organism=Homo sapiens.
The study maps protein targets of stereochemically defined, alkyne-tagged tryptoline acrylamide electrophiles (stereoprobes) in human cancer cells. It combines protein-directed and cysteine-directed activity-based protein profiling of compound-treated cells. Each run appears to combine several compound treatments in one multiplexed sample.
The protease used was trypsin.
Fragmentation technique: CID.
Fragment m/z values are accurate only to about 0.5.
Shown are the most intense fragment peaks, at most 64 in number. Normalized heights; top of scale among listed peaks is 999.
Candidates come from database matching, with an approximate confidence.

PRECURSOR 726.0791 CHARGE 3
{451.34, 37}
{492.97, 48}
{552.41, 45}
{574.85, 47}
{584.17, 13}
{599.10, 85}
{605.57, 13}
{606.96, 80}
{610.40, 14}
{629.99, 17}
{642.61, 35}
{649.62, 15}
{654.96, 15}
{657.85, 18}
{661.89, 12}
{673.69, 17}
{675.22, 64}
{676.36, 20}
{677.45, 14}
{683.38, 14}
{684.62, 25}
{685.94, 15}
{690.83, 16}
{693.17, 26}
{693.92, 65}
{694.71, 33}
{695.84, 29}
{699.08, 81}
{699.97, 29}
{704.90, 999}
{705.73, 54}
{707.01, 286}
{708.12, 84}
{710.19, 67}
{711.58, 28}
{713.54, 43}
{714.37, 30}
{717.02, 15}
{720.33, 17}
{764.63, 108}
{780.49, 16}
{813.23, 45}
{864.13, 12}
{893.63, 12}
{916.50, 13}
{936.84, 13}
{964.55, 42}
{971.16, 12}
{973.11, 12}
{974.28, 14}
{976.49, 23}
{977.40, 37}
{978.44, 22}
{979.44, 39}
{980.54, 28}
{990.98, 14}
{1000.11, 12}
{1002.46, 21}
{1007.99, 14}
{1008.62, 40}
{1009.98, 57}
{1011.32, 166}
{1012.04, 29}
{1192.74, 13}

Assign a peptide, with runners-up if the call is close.
(tmtpro)-K(tmtpro)M(ox)VNDAEPDTK(tmtpro)
Conf.: 98%
Next best: none

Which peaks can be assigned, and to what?
y1 451.34, y2 552.41, b5++ 606.96, b6++ 642.61, b7++ 707.01, y4 764.63, b9++ 813.23, y6 964.55

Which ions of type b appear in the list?
b5, b6, b7 and b9.

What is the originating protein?
ATP-dependent RNA helicase DDX18 (DDX18, Q9NVP1), residues 116 to 126.

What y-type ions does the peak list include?
y1, y2, y4 and y6.

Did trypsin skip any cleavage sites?
1 (after K1).